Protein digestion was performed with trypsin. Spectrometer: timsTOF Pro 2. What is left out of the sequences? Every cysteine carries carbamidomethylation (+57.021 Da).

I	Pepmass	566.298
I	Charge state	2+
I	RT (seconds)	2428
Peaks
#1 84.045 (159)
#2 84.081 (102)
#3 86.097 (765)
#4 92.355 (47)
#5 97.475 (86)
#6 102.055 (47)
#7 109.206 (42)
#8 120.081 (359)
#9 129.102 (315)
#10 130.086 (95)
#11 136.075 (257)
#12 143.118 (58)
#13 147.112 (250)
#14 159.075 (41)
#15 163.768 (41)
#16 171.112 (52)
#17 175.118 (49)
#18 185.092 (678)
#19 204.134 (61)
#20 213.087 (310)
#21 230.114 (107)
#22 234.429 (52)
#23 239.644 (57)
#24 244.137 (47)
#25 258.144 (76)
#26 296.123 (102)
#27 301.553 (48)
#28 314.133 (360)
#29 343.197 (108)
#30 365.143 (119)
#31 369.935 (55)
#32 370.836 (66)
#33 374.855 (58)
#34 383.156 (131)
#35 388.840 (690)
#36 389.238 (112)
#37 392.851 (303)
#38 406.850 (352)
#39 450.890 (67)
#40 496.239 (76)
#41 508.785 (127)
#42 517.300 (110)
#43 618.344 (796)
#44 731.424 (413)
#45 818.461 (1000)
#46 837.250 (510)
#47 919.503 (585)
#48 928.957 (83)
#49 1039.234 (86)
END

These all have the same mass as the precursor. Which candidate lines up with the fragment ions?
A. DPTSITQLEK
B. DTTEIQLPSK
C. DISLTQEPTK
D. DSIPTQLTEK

Choose A, DPTSITQLEK. Count of matched b and y ions: 10 for A, 2 for B, 2 for C and 3 for D.

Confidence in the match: 0.99
Ions assigned: 147.112 (y1); 389.238 (y3); 517.300 (y4); 618.344 (y5); 731.424 (y6); 818.461 (y7); 919.503 (y8); 508.785 (y9^2); 213.087 (b2); 314.133 (b3); 129.102 (y1-H2O); 130.086 (y1-NH3); 258.144 (y2-H2O); 296.123 (b3-H2O); 383.156 (b4-H2O); 496.239 (b5-H2O); 185.092 (a2); 230.114 (int TQ); 343.197 (int ITQ); 84.045 (immonium E-H2O); 84.081 (immonium K-NH3); 86.097 (immonium L/I); 102.055 (immonium E)